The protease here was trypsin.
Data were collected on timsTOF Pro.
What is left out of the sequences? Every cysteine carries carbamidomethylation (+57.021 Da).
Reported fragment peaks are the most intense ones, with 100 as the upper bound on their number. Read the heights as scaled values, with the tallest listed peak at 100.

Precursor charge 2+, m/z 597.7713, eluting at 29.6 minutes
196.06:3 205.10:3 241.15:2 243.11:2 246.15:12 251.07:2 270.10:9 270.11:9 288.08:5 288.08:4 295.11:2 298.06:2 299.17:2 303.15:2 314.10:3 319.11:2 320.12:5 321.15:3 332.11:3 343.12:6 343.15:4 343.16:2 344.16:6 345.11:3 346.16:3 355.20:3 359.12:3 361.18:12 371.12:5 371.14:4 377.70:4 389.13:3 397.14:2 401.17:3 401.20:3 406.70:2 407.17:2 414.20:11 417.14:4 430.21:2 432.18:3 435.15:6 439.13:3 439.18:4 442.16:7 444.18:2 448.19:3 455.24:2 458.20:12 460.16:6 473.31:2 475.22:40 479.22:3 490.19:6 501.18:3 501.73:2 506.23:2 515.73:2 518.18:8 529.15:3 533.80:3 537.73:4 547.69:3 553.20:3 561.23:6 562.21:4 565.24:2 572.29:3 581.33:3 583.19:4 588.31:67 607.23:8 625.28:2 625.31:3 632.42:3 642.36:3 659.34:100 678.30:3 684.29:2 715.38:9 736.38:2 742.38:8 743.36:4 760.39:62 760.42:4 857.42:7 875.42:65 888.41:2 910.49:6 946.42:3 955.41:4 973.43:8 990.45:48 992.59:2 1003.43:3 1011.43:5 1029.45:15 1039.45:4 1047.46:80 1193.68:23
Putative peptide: FGDDTALNDAR [0.99]
Mods: none | Calculated monoisotopic mass: 1193.5313 Da | Explained intensity: 69% | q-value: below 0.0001 | Observed mass: 1193.528 Da | Order not fixed by the main ion series: A10-R11
Fragment matches:
m/z 246.15: y2
m/z 361.18: y3
m/z 475.22: y4
m/z 588.31: y5
m/z 659.34: y6
m/z 760.39: y7
m/z 875.42: y8
m/z 990.45: y9
m/z 1047.46: y10
m/z 205.10: b2
m/z 320.12: b3
m/z 435.15: b4
m/z 607.23: b6
m/z 344.16: y3-NH3
m/z 458.20: y4-NH3
m/z 742.38: y7-H2O
m/z 743.36: y7-NH3
m/z 857.42: y8-H2O
m/z 973.43: y9-NH3
m/z 1029.45: y10-H2O
m/z 417.14: b4-H2O
m/z 518.18: b5-H2O
m/z 288.08: GDD internal
m/z 314.10: DDT-H2O internal
m/z 332.11: DDT internal
m/z 389.13: GDDT internal
m/z 401.20: DTAL internal
m/z 414.20: ALND internal